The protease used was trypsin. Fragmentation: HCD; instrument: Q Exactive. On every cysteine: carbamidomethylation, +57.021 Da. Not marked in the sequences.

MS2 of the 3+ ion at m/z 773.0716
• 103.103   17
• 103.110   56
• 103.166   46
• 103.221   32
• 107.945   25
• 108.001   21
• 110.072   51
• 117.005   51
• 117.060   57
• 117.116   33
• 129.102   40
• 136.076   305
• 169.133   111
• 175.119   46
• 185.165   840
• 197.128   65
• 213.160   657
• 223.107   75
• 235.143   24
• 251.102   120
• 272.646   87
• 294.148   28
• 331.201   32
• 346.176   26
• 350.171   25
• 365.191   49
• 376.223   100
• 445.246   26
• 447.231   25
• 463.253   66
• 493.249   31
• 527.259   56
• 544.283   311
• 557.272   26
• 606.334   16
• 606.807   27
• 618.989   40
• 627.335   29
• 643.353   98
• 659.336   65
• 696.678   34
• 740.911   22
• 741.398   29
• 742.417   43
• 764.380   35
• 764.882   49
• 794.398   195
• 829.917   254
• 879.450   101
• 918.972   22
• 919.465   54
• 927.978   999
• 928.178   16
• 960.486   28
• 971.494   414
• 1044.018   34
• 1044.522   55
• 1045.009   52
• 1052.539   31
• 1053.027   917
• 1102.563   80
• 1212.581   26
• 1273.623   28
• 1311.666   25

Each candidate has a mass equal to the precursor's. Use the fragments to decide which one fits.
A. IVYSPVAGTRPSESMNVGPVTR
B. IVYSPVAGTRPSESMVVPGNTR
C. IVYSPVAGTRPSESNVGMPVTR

B fits best.

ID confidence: 99%
Peak identities: {"y18++": 927.978, "y20++": 1053.027, "a2": 185.165, "b2": 213.160, "y19++": 971.494, "y5": 544.283, "Y immonium": 136.076, "y16++": 829.917, "y15++": 794.398, "YS internal": 251.102, "PV-CO internal": 169.133, "y17++": 879.450, "b3": 376.223, "y6": 643.353, "y5++": 272.646, "y21++": 1102.563, "YS-CO internal": 223.107, "b4": 463.253, "PV internal": 197.128, "y5-NH3": 527.259, "y20-H2O++ iso1": 1044.522, "y18-NH3++": 919.465, "y1": 175.119, "y7": 742.417, "y20-H2O++": 1044.018, "y12": 1273.623, "y9": 960.486, "b4-H2O": 445.246, "y4": 447.231, "VYS internal": 350.171, "y18-H2O++": 918.972}
Likely also present: LNHQLEGLAFQM(ox)K (2+, m/z 772.90): y2 294.148, b3 365.191, b4 493.249, b5 606.334, y9 1052.539